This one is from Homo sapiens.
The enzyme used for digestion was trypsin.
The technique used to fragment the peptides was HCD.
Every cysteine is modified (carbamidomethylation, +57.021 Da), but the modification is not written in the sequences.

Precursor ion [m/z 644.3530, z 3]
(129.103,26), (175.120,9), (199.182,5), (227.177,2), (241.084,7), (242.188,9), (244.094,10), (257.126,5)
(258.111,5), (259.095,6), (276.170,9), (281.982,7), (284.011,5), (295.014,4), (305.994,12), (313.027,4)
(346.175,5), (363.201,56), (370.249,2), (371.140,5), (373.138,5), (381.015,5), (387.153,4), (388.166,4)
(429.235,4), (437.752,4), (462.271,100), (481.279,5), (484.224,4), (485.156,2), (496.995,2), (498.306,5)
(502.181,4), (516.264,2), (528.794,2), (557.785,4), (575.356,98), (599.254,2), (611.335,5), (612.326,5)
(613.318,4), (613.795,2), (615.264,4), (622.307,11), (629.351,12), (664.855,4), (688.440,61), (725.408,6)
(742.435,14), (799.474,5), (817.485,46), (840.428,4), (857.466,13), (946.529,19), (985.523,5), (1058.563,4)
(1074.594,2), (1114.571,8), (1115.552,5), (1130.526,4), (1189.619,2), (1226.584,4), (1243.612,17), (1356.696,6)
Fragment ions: 175.120 = y1, 276.170 = y2, 363.201 = y3, 462.271 = y4, 575.356 = y5, 688.440 = y6, 817.485 = y7, 946.529 = y8, 1074.594 = y9, 1189.619 = y10, 242.188 = b2, 370.249 = b3, 498.306 = b4, 629.351 = b5, 742.435 = b6, 857.466 = b7, 429.235 = b7(2+), 985.523 = b8, 1114.571 = b9, 557.785 = b9(2+), 1243.612 = b10, 622.307 = b10(2+), 1356.696 = b11, 346.175 = y3-17, 799.474 = y7-18, 528.794 = y9-18(2+), 481.279 = b4-17, 611.335 = b5-18, 612.326 = b5-17, 725.408 = b6-17, 840.428 = b7-17, 1226.584 = b10-17, 613.795 = b10-17(2+), 199.182 = int. LL-28, 227.177 = int. LL, 241.084 = int. EE-18, 244.094 = int. DQ, 257.126 = int. QQ, 258.111 = int. QE, 259.095 = int. EE, 373.138 = int. DQE, 387.153 = int. QEE, 388.166 = int. QQM, 502.181 = int. DQEE, 516.264 = int. KQQM
Interpretation: LKQQMLDQEELLVSTR - 85%; alternatively KLQQMLDQEELLVSTR - 15%
These differ by one swap of neighbours.
PTMs: none; Molecular formula: C82H143N23O28S; Calculated mass: 1930.0194 Da; Mass error: +9.2 ppm; Matched intensity: 85%; From protein: Kinesin heavy chain isoform 5A (KIF5A, Q12840); Species: Homo sapiens; Precursor neutral mass: 1930.037 Da; Stretches of unproven order: L1-K2